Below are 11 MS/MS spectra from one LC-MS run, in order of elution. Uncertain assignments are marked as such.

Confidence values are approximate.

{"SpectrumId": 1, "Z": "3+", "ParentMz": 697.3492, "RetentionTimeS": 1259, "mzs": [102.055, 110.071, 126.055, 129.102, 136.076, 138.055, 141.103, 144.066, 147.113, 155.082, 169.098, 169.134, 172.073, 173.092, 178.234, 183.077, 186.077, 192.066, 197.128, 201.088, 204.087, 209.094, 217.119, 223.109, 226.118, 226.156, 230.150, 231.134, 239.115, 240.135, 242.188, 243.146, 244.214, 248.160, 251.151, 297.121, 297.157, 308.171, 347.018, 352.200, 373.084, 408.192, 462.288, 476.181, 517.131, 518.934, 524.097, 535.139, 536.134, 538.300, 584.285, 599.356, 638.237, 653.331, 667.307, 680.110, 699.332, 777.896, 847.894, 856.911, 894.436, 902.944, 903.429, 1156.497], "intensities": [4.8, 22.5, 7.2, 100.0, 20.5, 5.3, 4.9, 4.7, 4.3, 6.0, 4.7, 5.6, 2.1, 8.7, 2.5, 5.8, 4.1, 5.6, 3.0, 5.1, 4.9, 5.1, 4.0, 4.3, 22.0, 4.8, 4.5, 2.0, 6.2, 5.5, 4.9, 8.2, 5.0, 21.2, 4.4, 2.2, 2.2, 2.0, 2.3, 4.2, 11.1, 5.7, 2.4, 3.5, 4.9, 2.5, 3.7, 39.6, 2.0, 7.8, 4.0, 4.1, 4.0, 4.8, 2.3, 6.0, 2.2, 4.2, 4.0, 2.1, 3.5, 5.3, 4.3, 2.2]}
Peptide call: EANKLDGNGNGNGHIHTIKT
Confidence: 0.60
Other possibilities: none in contention
Precursor neutral mass: 2089.026 Da
Fragment annotation:
imm H: 110.071
y2+: 248.160
a2+: 173.092
b5-H2O+: 538.300
b2-H2O+: 183.077
b2+: 201.088
a1+: 102.055
b6-H2O+: 653.331
y2-H2O+: 230.150
y5+: 599.356
y4+: 462.288
b3-H2O+: 297.121
y2-NH3+: 231.134

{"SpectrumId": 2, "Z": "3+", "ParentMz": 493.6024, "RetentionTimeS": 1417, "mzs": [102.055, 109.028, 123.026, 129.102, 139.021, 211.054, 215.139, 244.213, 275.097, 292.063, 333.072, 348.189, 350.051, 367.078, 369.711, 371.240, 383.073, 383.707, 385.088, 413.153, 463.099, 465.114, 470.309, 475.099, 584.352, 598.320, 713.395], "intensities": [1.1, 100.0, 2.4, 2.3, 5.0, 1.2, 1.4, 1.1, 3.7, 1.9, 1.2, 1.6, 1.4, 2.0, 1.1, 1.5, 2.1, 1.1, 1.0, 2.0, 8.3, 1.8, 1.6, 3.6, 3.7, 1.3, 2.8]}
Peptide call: TPVKGDPAENVRPV
Confidence: 0.90
Other possibilities: none in contention
Error: -2.4 ppm | Bonds covered: 7 of 13 | Precursor neutral mass: 1477.785 Da
Fragment annotation:
y5+: 584.352
y6+: 713.395
b7++: 348.189
y4+: 470.309
y3+: 371.240
y2+: 215.139
b6+: 598.320
b8++: 383.707
imm E: 102.055

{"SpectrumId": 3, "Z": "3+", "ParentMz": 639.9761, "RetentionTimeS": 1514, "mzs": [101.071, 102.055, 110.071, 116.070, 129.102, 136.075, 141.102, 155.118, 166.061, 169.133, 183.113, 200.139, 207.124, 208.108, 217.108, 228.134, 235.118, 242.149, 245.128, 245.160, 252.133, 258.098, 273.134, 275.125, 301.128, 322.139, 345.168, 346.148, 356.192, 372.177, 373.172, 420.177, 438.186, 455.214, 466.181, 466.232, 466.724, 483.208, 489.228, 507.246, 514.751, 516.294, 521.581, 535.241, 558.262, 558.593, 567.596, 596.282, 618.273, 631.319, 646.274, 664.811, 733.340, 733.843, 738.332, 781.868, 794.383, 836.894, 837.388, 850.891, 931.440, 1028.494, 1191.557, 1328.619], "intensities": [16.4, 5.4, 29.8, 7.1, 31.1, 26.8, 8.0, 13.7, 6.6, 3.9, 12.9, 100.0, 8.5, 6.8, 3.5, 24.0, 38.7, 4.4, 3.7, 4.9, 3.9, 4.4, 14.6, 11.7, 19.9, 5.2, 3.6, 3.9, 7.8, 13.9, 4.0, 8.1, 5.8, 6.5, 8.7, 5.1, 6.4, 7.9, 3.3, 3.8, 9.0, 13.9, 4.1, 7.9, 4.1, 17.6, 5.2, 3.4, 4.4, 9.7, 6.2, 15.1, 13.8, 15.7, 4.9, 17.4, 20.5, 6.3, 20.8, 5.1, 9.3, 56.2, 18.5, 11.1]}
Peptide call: NIQPHHYPHYDRPFP
Confidence: 0.99
Other possibilities: none in contention
Error: -0.3 ppm | Bonds covered: 11 of 14 | Precursor neutral mass: 1916.906 Da
Fragment annotation:
a2+: 200.139
y8+: 1028.494
int. PH: 235.118
imm H: 110.071
imm Y: 136.075
b2+: 228.134
y13-NH3++: 837.388
y6+: 794.383
int. HY: 301.128
y9+: 1191.557
y12++: 781.868
imm Q: 101.071
y11++ isotope: 733.843
y10++: 664.811
int. HY-CO: 273.134
int. PHH: 372.177
y4+: 516.294
y11++: 733.340
int. HH: 275.125
y10+: 1328.619
y5+: 631.319
y7+: 931.440
y8++: 514.751
int. PH-CO: 207.124
int. PHHY: 535.241
b3+: 356.192
y1+: 116.070
y13-H2O++: 836.894
int. HHY: 438.186
int. IQ: 242.149
y12+++: 521.581
y2-H2O+: 245.128
y9++: 596.282

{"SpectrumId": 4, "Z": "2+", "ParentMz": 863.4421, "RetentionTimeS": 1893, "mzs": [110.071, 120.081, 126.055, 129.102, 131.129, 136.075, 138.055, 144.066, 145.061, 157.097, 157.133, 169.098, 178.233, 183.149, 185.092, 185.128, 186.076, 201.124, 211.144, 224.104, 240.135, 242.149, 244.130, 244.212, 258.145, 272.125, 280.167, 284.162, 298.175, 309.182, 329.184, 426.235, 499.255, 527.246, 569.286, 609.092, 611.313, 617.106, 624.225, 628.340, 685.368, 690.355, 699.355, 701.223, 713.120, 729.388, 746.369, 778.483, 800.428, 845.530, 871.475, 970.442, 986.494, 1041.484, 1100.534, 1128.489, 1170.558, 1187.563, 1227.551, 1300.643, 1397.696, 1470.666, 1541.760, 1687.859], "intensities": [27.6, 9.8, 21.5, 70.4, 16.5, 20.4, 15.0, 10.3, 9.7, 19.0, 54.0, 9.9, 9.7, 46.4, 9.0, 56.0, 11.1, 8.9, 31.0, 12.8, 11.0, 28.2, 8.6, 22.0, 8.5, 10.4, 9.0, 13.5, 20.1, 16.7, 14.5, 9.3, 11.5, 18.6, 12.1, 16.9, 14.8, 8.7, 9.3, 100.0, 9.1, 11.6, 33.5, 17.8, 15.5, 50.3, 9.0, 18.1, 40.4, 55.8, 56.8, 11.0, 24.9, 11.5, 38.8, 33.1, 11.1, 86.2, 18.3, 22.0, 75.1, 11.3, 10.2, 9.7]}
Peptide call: ALGSPLSNDAATPNRLE
Confidence: 0.99
Other possibilities: none in contention
Error: +0.2 ppm | Bonds covered: 11 of 16 | Precursor neutral mass: 1724.870 Da
Fragment annotation:
y5+: 628.340
y11+: 1187.563
y13+: 1397.696
y8+: 871.475
b2+: 185.128
a2+: 157.133
y6+: 729.388
int. PL-CO: 183.149
y7+: 800.428
y10+: 1100.534
y13++: 699.355
int. PL: 211.144
b3+: 242.149
y9+: 986.494
y12+: 1300.643
int. SPL: 298.175
int. SP-CO: 157.097
int. PLSND: 527.246
y5-NH3+: 611.313
b4+: 329.184
y13-H2O++: 690.355
y11-NH3+: 1170.558
int. LGS-H2O: 240.135
y15+: 1541.760
int. GS: 145.061
b5+: 426.235
int. SP: 185.092
int. SPL-H2O: 280.167
int. LS: 201.124
int. AAT: 244.130
int. LGS: 258.145

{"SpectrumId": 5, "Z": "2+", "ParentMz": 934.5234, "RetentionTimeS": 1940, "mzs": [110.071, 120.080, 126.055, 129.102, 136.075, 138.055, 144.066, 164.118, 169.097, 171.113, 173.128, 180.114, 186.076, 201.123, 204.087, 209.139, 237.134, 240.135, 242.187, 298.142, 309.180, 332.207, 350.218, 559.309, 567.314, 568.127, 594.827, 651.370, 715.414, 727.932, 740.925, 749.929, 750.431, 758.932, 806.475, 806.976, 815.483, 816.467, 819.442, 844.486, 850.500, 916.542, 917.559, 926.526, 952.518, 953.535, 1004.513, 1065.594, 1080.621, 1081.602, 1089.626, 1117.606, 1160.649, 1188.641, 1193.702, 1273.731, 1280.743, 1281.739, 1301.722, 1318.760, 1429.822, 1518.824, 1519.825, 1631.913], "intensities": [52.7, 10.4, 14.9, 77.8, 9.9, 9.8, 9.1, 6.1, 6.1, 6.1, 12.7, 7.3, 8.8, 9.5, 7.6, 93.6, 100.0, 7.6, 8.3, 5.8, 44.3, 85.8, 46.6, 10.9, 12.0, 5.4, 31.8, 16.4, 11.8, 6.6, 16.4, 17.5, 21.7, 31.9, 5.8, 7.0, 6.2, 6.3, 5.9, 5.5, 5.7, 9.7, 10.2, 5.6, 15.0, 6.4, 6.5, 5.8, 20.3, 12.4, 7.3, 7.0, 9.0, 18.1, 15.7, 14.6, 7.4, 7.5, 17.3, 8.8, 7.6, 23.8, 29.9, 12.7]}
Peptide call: HVIPERSQGLALKSIGY
Confidence: 0.99
Other possibilities: none in contention
Error: +0.4 ppm | Bonds covered: 10 of 16 | Precursor neutral mass: 1867.032 Da
Fragment annotation:
b2+: 237.134
a2+: 209.139
b3-H2O+: 332.207
imm H: 110.071
b3+: 350.218
b14++: 758.932
b11++: 594.827
y14+ isotope: 1519.825
y14+: 1518.824
b14-NH3++: 750.431
b11+: 1188.641
b14-H2O++: 749.929
b12+: 1301.722
b12++: 651.370
a12+: 1273.731
y15+: 1631.913
int. SI-CO: 173.128
y5+: 567.314
b13++: 715.414
b10++: 559.309
imm Y: 136.075
int. SI: 201.123
a11+: 1160.649
int. LK: 242.187
b13+: 1429.822
b15-H2O++ isotope: 806.976
b10+: 1117.606
b9+: 1004.513
y15++: 816.467
b15++: 815.483
int. GL: 171.113
b7+: 819.442
b15-H2O++: 806.475

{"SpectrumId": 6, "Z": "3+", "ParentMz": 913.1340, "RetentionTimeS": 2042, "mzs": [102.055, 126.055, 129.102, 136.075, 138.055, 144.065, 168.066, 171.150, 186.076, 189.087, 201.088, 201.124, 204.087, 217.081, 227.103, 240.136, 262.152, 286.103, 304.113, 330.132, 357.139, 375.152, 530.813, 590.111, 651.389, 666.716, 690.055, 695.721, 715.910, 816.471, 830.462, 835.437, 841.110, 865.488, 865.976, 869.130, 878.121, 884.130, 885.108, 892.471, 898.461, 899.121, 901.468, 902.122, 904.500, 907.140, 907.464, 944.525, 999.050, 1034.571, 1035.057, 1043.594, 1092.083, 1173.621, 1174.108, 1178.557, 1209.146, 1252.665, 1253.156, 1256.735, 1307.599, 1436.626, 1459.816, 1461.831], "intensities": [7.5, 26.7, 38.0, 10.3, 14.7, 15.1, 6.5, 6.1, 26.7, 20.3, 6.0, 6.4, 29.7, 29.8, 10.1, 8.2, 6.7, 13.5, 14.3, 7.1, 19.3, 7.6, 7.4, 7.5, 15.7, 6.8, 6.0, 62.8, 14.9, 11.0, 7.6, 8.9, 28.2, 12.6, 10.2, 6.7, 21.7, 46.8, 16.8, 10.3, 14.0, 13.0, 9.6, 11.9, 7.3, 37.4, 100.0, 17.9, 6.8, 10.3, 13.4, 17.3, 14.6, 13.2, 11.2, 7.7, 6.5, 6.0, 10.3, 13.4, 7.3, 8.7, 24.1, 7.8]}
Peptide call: SESAYDAQRAVEEQIVQSTKVRRS
Confidence: 0.90
Other possibilities: none in contention
Error: +0.4 ppm | Bonds covered: 10 of 23 | Precursor neutral mass: 2736.380 Da
Fragment annotation:
parent-NH3+++: 907.464
y23+++: 884.130
parent-H2O+++: 907.140
b2+: 217.081
y22+++: 841.110
a2+: 189.087
b4-H2O+: 357.139
y8-NH3+: 944.525
y9-NH3+: 1043.594
y11++: 651.389
y12++: 715.910
y19-NH3++: 1092.083
b3+: 304.113
b3-H2O+: 286.103
y20-NH3++: 1173.621
y15++: 865.488
y7-NH3+: 816.471
y18-NH3++: 1034.571
imm Y: 136.075
y22-NH3++ isotope: 1253.156
b13+: 1436.626
b11+: 1178.557
b4+: 375.152
imm E: 102.055
y9++: 530.813
b12+: 1307.599
y17-NH3++: 999.050
y2+: 262.152
y21-NH3++: 1209.146
y22-NH3++: 1252.665

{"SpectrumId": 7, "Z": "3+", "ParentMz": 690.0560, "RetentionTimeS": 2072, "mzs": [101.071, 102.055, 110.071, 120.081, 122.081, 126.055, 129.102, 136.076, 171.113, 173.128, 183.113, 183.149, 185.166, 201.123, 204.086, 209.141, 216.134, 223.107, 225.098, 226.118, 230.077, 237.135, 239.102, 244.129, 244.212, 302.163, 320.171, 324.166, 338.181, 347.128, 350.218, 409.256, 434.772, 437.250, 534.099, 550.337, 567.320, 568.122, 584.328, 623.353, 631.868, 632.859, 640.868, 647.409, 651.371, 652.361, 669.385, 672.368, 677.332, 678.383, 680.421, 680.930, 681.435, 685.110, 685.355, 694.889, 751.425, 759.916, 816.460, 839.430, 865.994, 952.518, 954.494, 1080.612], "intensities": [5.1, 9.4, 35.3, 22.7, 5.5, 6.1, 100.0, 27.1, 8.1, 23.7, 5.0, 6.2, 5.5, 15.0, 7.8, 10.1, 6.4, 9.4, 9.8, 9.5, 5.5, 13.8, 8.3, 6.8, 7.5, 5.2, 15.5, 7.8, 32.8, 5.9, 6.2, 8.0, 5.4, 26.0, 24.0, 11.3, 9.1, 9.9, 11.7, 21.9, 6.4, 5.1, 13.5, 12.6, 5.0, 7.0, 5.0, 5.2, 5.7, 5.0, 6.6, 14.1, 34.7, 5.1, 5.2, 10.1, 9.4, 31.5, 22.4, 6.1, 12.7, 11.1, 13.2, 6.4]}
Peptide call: LSHVIPERSQGLALKSIGY
Confidence: 0.90
Other possibilities: none in contention
Error: -0.7 ppm | Bonds covered: 9 of 18 | Precursor neutral mass: 2067.146 Da
Fragment annotation:
imm H: 110.071
b3+: 338.181
y14++: 759.916
imm Y: 136.076
b4+: 437.250
a2+: 173.128
y15++: 816.460
y17+++: 623.353
b3-H2O+: 320.171
b2+: 201.123
y16++: 865.994
b5+: 550.337
b13++: 694.889
imm E: 102.055
y7+: 751.425
y5+: 567.320
y2+: 239.102
a4+: 409.256
int. SHV: 324.166
y18+++: 652.361
int. HVI: 350.218
imm Q: 101.071
b2-H2O+: 183.113

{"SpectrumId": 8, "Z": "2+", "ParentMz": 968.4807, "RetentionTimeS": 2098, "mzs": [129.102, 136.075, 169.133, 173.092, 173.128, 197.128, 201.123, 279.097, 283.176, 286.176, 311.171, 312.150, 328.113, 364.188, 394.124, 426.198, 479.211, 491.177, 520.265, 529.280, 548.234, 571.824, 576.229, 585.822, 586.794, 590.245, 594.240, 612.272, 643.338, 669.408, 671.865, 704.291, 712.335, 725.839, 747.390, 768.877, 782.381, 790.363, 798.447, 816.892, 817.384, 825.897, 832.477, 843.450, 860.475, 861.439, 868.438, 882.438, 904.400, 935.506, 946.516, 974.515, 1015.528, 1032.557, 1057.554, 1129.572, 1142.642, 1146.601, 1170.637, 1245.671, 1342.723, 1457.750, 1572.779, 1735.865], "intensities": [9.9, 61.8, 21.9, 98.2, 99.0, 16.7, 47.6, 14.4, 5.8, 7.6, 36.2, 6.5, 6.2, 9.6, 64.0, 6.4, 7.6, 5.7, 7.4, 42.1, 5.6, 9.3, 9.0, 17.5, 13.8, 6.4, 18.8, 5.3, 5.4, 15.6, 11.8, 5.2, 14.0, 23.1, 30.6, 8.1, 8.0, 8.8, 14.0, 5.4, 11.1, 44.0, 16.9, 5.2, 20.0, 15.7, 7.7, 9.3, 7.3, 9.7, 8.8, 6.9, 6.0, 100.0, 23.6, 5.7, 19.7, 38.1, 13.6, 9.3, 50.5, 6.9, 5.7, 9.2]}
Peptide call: SIYDDPVNPHERINIPG
Confidence: 0.99
Other possibilities: none in contention
Error: -0.9 ppm | Bonds covered: 14 of 16 | Precursor neutral mass: 1934.947 Da
Fragment annotation:
y9+: 1032.557
a2+: 173.128
y2+: 173.092
int. YDD: 394.124
imm Y: 136.075
y12+: 1342.723
b2+: 201.123
b14++: 825.897
y10+: 1146.601
int. PVN: 311.171
int. PHERIN: 747.390
int. PV-CO: 169.133
b5+: 594.240
int. PV: 197.128
y6+: 669.408
int. YD: 279.097
y7+: 798.447
b12++: 712.335
y12++: 671.865
b14-NH3++: 817.384
y8+: 935.506
b3+: 364.188
y11+: 1245.671
b15++: 882.438
b5-H2O+: 576.229
b7+: 790.363
b13++: 768.877
b4+: 479.211
y3+: 286.176
int. PHER: 520.265
b8+: 904.400
y13+: 1457.750
int. DPVN: 426.198
int. DDP: 328.113
y9-NH3+: 1015.528
y10-NH3+: 1129.572
int. YDDP: 491.177
y14+: 1572.779
b14-H2O++: 816.892

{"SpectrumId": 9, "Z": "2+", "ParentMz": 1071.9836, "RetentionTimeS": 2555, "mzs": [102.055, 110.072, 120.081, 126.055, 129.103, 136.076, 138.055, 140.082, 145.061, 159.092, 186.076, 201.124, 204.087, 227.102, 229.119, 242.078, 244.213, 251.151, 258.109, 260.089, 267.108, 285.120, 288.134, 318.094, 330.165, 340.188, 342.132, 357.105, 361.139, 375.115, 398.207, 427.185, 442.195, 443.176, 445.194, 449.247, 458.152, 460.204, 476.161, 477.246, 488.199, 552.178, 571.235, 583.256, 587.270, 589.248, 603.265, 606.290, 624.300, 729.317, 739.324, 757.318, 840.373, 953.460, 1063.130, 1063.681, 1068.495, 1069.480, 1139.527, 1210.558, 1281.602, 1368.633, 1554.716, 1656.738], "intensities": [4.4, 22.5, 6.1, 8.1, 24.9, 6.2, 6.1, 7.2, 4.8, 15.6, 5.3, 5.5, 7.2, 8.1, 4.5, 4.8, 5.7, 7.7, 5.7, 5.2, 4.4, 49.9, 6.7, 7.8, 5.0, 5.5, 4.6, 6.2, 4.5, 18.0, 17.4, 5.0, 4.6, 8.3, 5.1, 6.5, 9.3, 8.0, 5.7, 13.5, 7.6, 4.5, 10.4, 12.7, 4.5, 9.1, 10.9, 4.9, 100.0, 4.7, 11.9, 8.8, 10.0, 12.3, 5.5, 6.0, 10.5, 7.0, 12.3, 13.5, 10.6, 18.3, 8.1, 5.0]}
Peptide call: GSDDLTWSAAADLTDPELHE
Confidence: 0.99
Other possibilities: none in contention
Error: +6.4 ppm | Bonds covered: 16 of 19 | Precursor neutral mass: 2141.953 Da
Fragment annotation:
y5+: 624.300
y2+: 285.120
imm H: 110.072
y13+: 1368.633
b4+: 375.115
y3+: 398.207
imm W: 159.092
y11+: 1210.558
int. PELH: 477.246
y8+: 953.460
y10+: 1139.527
y6+: 739.324
y12+: 1281.602
y9+: 1068.495
b6-H2O+: 571.235
y7+: 840.373
b6+: 589.248
b7-H2O+: 757.318
int. TDPE: 443.176
int. PE: 227.102
y14+: 1554.716
a5+: 460.204
int. SDD: 318.094
int. LH: 251.151
b5+: 488.199
int. TW: 288.134
b4-H2O+: 357.105
int. AAD: 258.109
int. PEL: 340.188
int. DL-CO: 201.124
b3+: 260.089
int. DDLT: 445.194
int. DLT: 330.165
y5-H2O+: 606.290
b3-H2O+: 242.078
b2+: 145.061
int. DPE: 342.132
int. DL: 229.119
y2-H2O+: 267.108
imm E: 102.055

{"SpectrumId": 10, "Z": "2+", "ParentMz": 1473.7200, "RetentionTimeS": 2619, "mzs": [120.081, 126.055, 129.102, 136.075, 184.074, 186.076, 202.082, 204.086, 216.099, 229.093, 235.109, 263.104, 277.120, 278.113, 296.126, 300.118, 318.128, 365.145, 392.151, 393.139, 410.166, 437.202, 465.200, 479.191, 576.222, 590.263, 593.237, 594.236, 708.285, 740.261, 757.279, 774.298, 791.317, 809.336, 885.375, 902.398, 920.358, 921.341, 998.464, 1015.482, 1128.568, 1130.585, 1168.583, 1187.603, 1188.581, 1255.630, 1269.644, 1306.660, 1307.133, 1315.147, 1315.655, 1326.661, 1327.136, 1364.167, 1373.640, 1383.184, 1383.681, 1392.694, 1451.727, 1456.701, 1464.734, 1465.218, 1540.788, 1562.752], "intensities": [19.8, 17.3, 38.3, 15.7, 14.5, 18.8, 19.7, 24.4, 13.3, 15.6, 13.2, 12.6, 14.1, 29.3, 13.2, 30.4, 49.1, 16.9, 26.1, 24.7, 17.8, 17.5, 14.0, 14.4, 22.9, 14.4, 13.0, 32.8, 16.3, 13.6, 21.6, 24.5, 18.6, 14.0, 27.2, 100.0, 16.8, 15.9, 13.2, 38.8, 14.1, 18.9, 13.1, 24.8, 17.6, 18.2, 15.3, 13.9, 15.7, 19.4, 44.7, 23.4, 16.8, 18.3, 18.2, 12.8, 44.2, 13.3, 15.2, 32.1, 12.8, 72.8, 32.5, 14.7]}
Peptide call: TTDFENTELNQIRQQLLKSNYNNY
Confidence: 0.99
Other possibilities: none in contention
Error: +3.4 ppm | Bonds covered: 16 of 23 | Precursor neutral mass: 2945.425 Da
Fragment annotation:
y7+: 902.398
parent-NH3++: 1465.218
b3+: 318.128
y21++ isotope: 1315.655
y8+: 1015.482
b5+: 594.236
y12+: 1540.788
b3-H2O+: 300.118
y2-H2O+: 278.113
y7-NH3+: 885.375
b20++: 1187.603
y3-NH3+: 393.139
y6+: 774.298
b5-H2O+: 576.222
y6-NH3+: 757.279
imm F: 120.081
int. SN: 202.082
y21++: 1315.147
b19++: 1130.585
b7-H2O+: 791.317
y22-NH3++: 1364.167
y3+: 410.166
a4+: 437.202
int. SNY: 365.145
b8-H2O+: 920.358
b6+: 708.285
b8-NH3+: 921.341
imm Y: 136.075
int. NN: 229.093
b13+: 1562.752
int. SNYN: 479.191
y9+: 1128.568
int. FE: 277.120
b7+: 809.336
b4+: 465.200
y21-NH3++: 1306.660
int. NT: 216.099
y8-NH3+: 998.464
int. DF-CO: 235.109
y2+: 296.126
y19-NH3++: 1168.583
parent-H2O++: 1464.734
b23++: 1383.184
int. DF: 263.104

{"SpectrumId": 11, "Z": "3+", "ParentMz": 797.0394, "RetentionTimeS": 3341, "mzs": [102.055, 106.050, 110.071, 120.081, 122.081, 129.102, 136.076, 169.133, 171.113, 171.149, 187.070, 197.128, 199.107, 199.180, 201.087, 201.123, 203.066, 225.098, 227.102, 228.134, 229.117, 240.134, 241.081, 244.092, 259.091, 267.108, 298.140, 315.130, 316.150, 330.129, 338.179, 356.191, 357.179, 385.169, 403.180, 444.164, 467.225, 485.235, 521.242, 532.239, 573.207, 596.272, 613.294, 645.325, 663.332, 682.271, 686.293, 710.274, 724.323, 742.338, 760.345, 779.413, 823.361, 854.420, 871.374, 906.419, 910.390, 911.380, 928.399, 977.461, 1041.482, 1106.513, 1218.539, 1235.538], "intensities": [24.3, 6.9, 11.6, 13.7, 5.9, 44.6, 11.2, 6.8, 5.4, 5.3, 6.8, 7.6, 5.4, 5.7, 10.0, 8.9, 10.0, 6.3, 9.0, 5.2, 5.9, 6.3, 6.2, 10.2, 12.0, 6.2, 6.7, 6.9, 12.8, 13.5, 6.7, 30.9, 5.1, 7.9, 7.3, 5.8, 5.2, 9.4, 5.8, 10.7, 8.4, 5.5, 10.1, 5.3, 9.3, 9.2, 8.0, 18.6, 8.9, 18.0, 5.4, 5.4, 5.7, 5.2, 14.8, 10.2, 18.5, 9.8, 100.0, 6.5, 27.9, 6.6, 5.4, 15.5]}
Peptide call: SDLSFLNEAEELIGEEQEHSL
Confidence: 0.99
Other possibilities: none in contention
Error: -0.2 ppm | Bonds covered: 15 of 20 | Precursor neutral mass: 2388.096 Da
Fragment annotation:
y8+: 928.399
y3+: 356.191
y9+: 1041.482
imm E: 102.055
y8-H2O+: 910.390
y6+: 742.338
b11+: 1235.538
y7+: 871.374
imm F: 120.081
int. EAE: 330.129
b3+: 316.150
int. EE: 259.091
imm H: 110.071
b5-H2O+: 532.239
int. NE: 244.092
b8+: 906.419
y5+: 613.294
int. EA: 201.087
b2+: 203.066
y8-NH3+: 911.380
y4+: 485.235
b6+: 663.332
y2-H2O+: 201.123
y6-H2O+: 724.323
b4-H2O+: 385.169
b4+: 403.180
int. NEA: 315.130
int. GE: 187.070
y3-H2O+: 338.179
b3-H2O+: 298.140
b10+: 1106.513
b9+: 977.461
int. HS: 225.098
int. EE-H2O: 241.081
int. EH: 267.108
int. DL: 229.117
y9++: 521.242
y5-NH3+: 596.272
b7-NH3+: 760.345
int. IG: 171.113
b6-H2O+: 645.325
int. LN: 228.134
y4-H2O+: 467.225
int. LNE: 357.179

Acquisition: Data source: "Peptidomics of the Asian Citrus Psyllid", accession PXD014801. The specimen is from Diaphorina citri. The study develops methods to extract endogenous peptides from the Asian citrus psyllid, the insect vector of the bacteria causing Huanglongbing, and describes its native peptidome with a focus on candidate neuropeptides. Phenol, chloroform/methanol and TCA/acetone extraction methods were compared. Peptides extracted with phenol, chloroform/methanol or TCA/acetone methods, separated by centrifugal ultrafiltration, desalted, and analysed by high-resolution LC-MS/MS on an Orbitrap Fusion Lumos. Data were acquired on peptides that had not been treated with a protease. For these measurements the instrument was Orbitrap Fusion Lumos.